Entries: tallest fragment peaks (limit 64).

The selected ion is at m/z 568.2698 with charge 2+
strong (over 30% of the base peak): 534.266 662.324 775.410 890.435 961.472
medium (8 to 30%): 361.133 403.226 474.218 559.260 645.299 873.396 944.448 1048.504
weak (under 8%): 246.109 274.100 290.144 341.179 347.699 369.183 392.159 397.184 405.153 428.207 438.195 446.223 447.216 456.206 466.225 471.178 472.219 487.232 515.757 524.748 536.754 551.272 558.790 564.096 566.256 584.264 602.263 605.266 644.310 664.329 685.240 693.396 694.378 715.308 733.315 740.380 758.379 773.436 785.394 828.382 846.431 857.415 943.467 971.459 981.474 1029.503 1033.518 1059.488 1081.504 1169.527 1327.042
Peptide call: SSADLQMLDR (confidence 99%)
Formula: C45H78N14O18S
Precursor mass error: -7.8 ppm
Explained intensity: 83%
Source protein: Anamorsin homolog (PDIGIT_LOCUS11209, A0A9W4UKX7)
Location: 31-40
Residues the ladder does not order: D9-R10
Fragment assignments:
246.109 → b3
274.100 → SAD internal
290.144 → y2
361.133 → b4
403.226 → y3
446.223 → a5
456.206 → b5-H2O
474.218 → b5
534.266 → y4
559.260 → prec-H2O++
584.264 → b6-H2O
644.310 → y5-H2O
645.299 → y5-NH3
662.324 → y5
715.308 → b7-H2O
733.315 → b7
758.379 → y6-NH3
775.410 → y6
828.382 → b8-H2O
890.435 → y7
943.467 → y8-H2O
944.448 → y8-NH3
961.472 → y8
1048.504 → y9

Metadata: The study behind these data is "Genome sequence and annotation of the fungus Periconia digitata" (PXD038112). Organism of origin: Periconia digitata. The sample: strain: Y3 (CNCM I-4278); material: mycelium. The peptides come from proteins digested with trypsin. Spectra from timsTOF Pro.